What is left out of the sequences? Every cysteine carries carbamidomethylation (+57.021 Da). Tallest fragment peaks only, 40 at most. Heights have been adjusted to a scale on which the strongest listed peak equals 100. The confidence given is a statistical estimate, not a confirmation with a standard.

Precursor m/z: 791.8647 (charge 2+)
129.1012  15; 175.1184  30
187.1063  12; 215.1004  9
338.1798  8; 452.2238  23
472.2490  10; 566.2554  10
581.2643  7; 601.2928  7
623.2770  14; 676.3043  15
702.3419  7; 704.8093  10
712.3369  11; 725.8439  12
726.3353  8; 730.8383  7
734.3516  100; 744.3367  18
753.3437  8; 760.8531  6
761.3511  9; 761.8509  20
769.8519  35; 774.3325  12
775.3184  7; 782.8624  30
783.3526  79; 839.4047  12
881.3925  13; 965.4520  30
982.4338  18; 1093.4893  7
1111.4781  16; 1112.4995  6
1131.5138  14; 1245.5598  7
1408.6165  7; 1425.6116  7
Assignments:
175.1184 y_1
338.1798 y_2
452.2238 y_3
581.2643 y_4
744.3367 y_5
881.3925 y_6
982.4338 y_7
1111.4781 y_8
734.3516 y_11^2
215.1004 b_2
472.2490 b_4
601.2928 b_5
702.3419 b_6
839.4047 b_7
1131.5138 b_9
566.2554 b_9^2
1245.5598 b_10
623.2770 b_10^2
1408.6165 b_11
704.8093 b_11^2
676.3043 y_10-17^2
725.8439 y_11-17^2
187.1063 a_2
782.8624 prec-18^2
783.3526 prec-17^2
Plausible peptides:
  DVTRETHYENYR [very strong, 99%]
Mods: none; Precursor mass error: -1.5 ppm; Backbone bonds with an ion: 10 of 11

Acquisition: Sample details: run type: standard. MS/MS fragmentation: HCD. Source: synthetic peptides.